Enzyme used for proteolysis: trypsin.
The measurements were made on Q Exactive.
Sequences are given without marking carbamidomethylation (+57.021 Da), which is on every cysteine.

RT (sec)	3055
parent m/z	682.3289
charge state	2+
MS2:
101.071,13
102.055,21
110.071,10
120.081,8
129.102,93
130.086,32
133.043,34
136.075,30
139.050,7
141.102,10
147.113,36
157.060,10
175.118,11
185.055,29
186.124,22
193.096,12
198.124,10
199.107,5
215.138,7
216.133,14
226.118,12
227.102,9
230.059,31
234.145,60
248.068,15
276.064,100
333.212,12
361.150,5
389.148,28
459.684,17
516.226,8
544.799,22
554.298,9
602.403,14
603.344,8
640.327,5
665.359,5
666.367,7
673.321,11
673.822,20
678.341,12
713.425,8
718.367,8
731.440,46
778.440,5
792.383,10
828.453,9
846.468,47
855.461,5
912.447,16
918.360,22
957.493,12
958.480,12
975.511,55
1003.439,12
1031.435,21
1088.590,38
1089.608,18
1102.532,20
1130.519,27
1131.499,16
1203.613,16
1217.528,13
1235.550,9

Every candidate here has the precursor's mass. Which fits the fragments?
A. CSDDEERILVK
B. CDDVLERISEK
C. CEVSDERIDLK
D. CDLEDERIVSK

D
b and y ion matches: 4 for A, 6 for B, 5 for C and 17 for D.

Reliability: very high, 99%
Marked peaks:
mz,ion
276.064,b2
129.102,y1-H2O
234.145,y2
975.511,y8
846.468,y7
731.440,y6
1088.590,y9
147.113,y1
133.043,a1
130.086,y1-NH3
389.148,b3
1130.519,b9
918.360,b7
544.799,y9²⁺
102.055,immonium E
1031.435,b8
673.822,precursor-NH3²⁺
459.684,b7²⁺
1203.613,y10
248.068,a2
602.403,y5
216.133,y2-H2O
957.493,y8-H2O
333.212,y3
958.480,y8-NH3
673.321,precursor-H2O²⁺
828.453,y7-H2O
516.226,b8²⁺
713.425,y6-H2O
361.150,a3